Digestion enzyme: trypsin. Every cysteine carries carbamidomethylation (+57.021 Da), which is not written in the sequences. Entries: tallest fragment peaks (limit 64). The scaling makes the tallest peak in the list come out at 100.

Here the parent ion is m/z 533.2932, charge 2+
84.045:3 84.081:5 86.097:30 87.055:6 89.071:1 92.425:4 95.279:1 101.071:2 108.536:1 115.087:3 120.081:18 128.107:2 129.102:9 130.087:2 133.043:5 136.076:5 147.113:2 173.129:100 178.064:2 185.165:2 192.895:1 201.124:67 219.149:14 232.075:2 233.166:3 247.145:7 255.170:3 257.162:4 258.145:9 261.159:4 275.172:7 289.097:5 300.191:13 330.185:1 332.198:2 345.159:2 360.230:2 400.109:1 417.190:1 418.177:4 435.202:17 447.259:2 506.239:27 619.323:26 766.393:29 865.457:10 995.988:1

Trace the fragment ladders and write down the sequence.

The uncharged mass of the precursor at m/z 533.2932 (2+) is 1064.572 Da.

y series from the C-terminal end, starting value H2O + H+ (19.018):
y1 147.113: +128.095 = K
y2 275.172: +128.059 = Q
y3 435.202: +160.030 = C(+57.02)
y4 506.239: +71.037 = A
y5 619.323: +113.084 = L/I
y6 766.393: +147.070 = F
y7 865.457: +99.064 = V
The whole peptide (MH+) lies 200.12 above the last y ion, matching tentatively L/I + S, or T + V, order unknown

b ladder, starting at 1.007 for a proton, read from the N-terminus:
b2 201.124: +200.117 = tentatively L/I + S, or T + V, order unknown
b3 300.191: +99.067 = V
b4 447.259: +147.068 = F

That gives (200.117 Da)VFLACQK; these steps do not settle the rest. Mass does not tell L from I, so L stands for either.

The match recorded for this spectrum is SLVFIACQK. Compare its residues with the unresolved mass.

200.117: SL, 200.116 by calculation
Peptide mass: 1064.569 Da (calculated).

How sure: 99%
Fragment ions: imm(Q-NH3) = 84.045 | imm(K-NH3) = 84.081 | imm(L/I) = 86.097 | imm(Q) = 101.071 | imm(F) = 120.081 | y1-H2O = 129.102 | y1-NH3 = 130.087 | imm(C(cam)) = 133.043 | y1 = 147.113 | a2 = 173.129 | b2 = 201.124 | internal VF-CO = 219.149 | internal AC = 232.075 | internal FI-CO = 233.166 | internal VF = 247.145 | y2-H2O = 257.162 | y2-NH3 = 258.145 | internal FI = 261.159 | y2 = 275.172 | internal CQ = 289.097 | b3 = 300.191 | internal FIA = 332.198 | internal IAC = 345.159 | internal LVF = 360.230 | y3-H2O = 417.190 | y3-NH3 = 418.177 | y3 = 435.202 | b4 = 447.259 | y4 = 506.239 | y5 = 619.323 | y6 = 766.393 | y7 = 865.457